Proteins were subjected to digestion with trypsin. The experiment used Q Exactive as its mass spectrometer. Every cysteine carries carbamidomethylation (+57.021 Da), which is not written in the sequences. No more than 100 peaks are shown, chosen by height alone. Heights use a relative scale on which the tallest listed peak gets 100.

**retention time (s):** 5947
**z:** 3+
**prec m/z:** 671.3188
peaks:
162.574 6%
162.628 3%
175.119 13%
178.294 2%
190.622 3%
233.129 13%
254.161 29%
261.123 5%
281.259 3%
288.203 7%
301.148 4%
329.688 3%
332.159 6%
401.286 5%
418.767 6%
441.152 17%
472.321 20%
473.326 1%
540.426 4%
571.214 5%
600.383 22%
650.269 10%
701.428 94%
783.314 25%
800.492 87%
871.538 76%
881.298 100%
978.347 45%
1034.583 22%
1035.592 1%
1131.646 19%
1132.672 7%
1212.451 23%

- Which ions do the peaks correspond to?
  b7 = 881.298, y6 = 701.428, y7 = 800.492, y8 = 871.538, b8 = 978.347, b2 = 254.161, b7-H3PO4 = 783.314, b10 = 1212.451, y5 = 600.383, y4 = 472.321, y10 = 1131.646, b7²⁺ = 441.152, y1 = 175.119, int PY-CO = 233.129, y2 = 288.203, int PYA = 332.159, y3 = 401.286, b9²⁺ = 571.214, int PY = 261.123, int TQA = 301.148, y4 M+1 = 473.326

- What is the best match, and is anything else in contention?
  RPS[Phospho]ANCDPYAVTQALIR (99%)

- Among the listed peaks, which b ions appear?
  b2, b7, b8, b9 and b10.